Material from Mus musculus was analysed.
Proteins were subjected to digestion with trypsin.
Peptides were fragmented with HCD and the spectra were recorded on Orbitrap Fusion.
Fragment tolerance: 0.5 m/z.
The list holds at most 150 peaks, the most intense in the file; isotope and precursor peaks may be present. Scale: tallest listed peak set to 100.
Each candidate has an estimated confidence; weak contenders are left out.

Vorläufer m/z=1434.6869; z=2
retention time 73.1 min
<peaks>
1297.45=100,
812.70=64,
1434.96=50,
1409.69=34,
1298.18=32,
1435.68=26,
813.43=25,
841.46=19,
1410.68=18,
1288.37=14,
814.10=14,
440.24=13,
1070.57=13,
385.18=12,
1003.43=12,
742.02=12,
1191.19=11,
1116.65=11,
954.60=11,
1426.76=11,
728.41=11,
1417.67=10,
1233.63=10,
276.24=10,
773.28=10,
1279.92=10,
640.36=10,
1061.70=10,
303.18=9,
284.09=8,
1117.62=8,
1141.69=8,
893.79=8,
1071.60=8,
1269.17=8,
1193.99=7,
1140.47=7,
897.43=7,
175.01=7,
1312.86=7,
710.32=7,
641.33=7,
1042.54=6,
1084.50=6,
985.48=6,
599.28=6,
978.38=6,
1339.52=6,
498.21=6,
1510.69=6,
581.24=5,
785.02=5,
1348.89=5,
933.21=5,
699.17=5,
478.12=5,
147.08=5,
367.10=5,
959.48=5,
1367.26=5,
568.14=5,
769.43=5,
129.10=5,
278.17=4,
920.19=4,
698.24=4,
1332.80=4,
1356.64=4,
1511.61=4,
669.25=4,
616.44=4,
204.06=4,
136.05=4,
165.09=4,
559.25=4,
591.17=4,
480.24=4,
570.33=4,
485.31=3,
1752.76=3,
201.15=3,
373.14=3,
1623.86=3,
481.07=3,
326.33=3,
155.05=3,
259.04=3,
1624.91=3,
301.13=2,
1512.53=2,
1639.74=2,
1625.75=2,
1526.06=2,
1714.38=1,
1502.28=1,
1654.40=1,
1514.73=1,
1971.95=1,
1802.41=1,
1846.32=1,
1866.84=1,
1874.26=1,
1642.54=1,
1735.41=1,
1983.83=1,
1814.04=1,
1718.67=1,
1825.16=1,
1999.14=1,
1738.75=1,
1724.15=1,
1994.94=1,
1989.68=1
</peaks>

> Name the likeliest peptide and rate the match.
FQPGETLTEILETPATNEQEAEHQR (very high, 99%)

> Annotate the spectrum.
175.01 = y1, 259.04 = b2-NH3, 276.24 = b2, 303.18 = y2, 373.14 = b3, 440.24 = y3, 559.25 = b5, 640.36 = y5, 769.43 = y6, 773.28 = b7, 897.43 = y7, 985.48 = b9-H2O, 1003.43 = b9, 1116.65 = b10, 1117.62 = b10 isotope, 1140.47 = y9, 1288.37 = y23-H2O²⁺, 1297.45 = y23²⁺, 1312.86 = y11, 1409.69 = y12, 1410.68 = y12 isotope, 1510.69 = y13, 1511.61 = y13 isotope, 1752.76 = y15, 1971.95 = b18